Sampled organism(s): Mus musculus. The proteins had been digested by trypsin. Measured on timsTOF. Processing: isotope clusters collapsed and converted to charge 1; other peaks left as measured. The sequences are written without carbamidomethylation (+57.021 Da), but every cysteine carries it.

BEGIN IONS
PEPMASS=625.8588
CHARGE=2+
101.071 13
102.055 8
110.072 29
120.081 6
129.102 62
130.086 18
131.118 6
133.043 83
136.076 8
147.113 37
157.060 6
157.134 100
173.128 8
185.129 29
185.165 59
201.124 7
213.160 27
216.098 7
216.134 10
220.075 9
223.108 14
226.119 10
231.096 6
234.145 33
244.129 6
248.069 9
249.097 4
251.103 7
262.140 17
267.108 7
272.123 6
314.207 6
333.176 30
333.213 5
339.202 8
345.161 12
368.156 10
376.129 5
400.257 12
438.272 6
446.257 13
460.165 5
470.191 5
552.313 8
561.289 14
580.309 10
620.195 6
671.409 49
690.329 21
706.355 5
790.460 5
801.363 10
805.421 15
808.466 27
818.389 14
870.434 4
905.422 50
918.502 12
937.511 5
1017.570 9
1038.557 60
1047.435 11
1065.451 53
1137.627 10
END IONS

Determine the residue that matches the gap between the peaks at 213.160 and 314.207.
They sit 101.047 apart, and that matches threonine (T) (residue mass 101.048).

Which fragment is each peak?
101.071	Imm-Q
102.055	Imm-E
110.072	Imm-H
129.102	y1-H2O
130.086	y1-NH3
147.113	y1
185.165	a2
213.160	b2
216.134	y2-H2O
234.145	y2
314.207	b3
333.213	y3
339.202	PQL internal
368.156	TEH internal
438.272	PQLV internal
552.313	a5
580.309	b5
671.409	y6
790.460	y7-H2O
805.421	b7
808.466	y7
918.502	b8
937.511	y8
1017.570	b9
1038.557	y9
1137.627	y10

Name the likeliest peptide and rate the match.
LVTEHPQLVSK
Match confidence: 99%

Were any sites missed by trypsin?
Count: 0.